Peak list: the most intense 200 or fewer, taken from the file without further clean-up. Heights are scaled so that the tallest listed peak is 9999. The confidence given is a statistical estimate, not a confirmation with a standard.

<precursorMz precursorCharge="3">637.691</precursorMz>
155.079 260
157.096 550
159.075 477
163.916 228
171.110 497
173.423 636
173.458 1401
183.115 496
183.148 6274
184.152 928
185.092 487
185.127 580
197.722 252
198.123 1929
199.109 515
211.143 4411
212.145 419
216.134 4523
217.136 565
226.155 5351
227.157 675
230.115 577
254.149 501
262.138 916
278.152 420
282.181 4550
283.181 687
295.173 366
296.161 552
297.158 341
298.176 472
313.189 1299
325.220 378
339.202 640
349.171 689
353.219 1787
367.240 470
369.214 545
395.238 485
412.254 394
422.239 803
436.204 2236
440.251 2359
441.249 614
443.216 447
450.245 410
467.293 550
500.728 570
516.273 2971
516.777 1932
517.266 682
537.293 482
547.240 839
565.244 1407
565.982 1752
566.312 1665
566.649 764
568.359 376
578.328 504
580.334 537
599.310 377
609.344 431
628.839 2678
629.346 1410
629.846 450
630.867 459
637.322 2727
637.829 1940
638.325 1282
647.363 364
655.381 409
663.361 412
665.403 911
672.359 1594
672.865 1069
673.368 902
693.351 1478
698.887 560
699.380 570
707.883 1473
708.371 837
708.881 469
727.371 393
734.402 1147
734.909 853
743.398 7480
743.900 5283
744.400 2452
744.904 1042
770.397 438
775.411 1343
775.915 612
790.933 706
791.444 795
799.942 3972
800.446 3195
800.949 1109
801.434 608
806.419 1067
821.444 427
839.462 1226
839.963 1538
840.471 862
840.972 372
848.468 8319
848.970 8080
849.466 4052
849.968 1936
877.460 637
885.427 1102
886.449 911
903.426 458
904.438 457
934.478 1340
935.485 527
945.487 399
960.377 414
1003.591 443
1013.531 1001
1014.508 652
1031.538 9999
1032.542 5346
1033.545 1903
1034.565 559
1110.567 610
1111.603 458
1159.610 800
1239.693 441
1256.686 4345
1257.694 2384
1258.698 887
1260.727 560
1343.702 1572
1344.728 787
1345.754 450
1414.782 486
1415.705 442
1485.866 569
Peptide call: SKPLAASPKPGALKESSDK
Probability correct: 0.99
Molecular formula: C83H143N23O28
Calculated mass: 1910.0473 Da
Matched intensity: 81%
Protein: Microtubule-associated protein 1B (Map1b, P14873)
Precursor neutral mass: 1910.051 Da
Residues whose order the peaks leave open: S1-K2, D18-K19
Assigned peaks: 157.096 b3^2+, 159.075 internal AS, 183.148 internal PL-28, 184.152 internal PL-28 M+1, 185.092 internal SP, 185.127 internal LA, 198.123 b2-18, 199.109 b2-17, 211.143 internal PL, 212.145 internal PL M+1, 216.134 b2, 217.136 b2 M+1, 226.155 internal KP, 227.157 internal KP M+1, 230.115 internal AAS, 262.138 y2, 282.181 internal PLA, 295.173 b3-18, 296.161 b3-17, 313.189 b3, 339.202 internal PGAL, 349.171 y3, 353.219 internal PLAA, 436.204 y4, 440.251 internal PLAAS, 516.273 y10^2+, 516.777 y10^2+ M+1, 547.240 y5-18, 565.244 y5, 565.982 y17^3+, 566.312 y17^3+ M+1, 566.649 y17^3+ M+2, 628.839 y12^2+, 629.346 y12^2+ M+1, 629.846 y12^2+ M+2, 655.381 b7, 663.361 y13-18^2+, 665.403 b14-17^2+, 672.359 y13^2+, 672.865 y13^2+ M+1, 673.368 y13^2+ M+2, 693.351 y6, 698.887 y14-18^2+, 699.380 y14-17^2+, 707.883 y14^2+, 734.402 y15-18^2+, 734.909 y15-18^2+ M+1, 743.398 y15^2+, 743.900 y15^2+ M+1, 744.400 y15^2+ M+2, 744.904 y15^2+ M+3, 790.933 y16-18^2+, 799.942 y16^2+, 800.446 y16^2+ M+1, 800.949 y16^2+ M+2, 806.419 y7, 839.462 y17-18^2+, 839.963 y17-17^2+, 840.471 y17-17^2+ M+1, 840.972 y17-17^2+ M+2, 848.468 y17^2+, 848.970 y17^2+ M+1, 849.466 y17^2+ M+2, 849.968 y17^2+ M+3, 877.460 y8, 934.478 y9, 935.485 y9 M+1, 1013.531 y10-18, 1014.508 y10-17, 1031.538 y10, 1032.542 y10 M+1, 1033.545 y10 M+2, 1159.610 y11, 1256.686 y12, 1257.694 y12 M+1, 1258.698 y12 M+2, 1343.702 y13

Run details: The material is from Mus musculus. Recorded for this sample: material: cerebral cortex; treatment: naive (no nerve injury); fraction: 5. The proteins had been digested by trypsin. Peptides were fragmented with HCD and the spectra were recorded on Orbitrap Fusion.